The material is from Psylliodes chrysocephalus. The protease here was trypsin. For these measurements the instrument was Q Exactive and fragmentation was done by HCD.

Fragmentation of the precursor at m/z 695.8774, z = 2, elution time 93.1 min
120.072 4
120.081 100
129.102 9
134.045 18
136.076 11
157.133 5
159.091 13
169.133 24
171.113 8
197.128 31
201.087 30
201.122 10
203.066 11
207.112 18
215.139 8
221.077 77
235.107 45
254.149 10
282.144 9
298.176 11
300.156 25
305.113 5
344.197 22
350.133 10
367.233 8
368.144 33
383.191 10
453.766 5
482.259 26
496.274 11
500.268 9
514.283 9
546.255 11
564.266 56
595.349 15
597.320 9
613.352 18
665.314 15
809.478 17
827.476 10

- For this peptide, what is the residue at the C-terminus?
  The residue is aspartate (D).

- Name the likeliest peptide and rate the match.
  EAVLSLLTPVFSD
Confidence: 99%

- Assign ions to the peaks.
  134.045 → y1
221.077 → y2
368.144 → y3
564.266 → y5
665.314 → y6
201.087 → b2
300.156 → b3
500.268 → b5
613.352 → b6
203.066 → y2-H2O
350.133 → y3-H2O
546.255 → y5-H2O
282.144 → b3-H2O
482.259 → b5-H2O
595.349 → b6-H2O
809.478 → b8-H2O
169.133 → internal-PV-CO
171.113 → internal-AV
197.128 → internal-PV
201.122 → internal-LS
207.112 → internal-FS-CO
215.139 → internal-LT
235.107 → internal-FS
298.176 → internal-TPV
344.197 → internal-PVF
120.081 → imm. F

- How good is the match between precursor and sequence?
  From the calculated m/z, 695.8769, an error of +0.8 ppm follows.

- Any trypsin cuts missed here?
  No, none.

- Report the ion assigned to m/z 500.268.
  The identity of the m/z 500.268 peak is b5: the first 5 residues (EAVLS), charge 1+.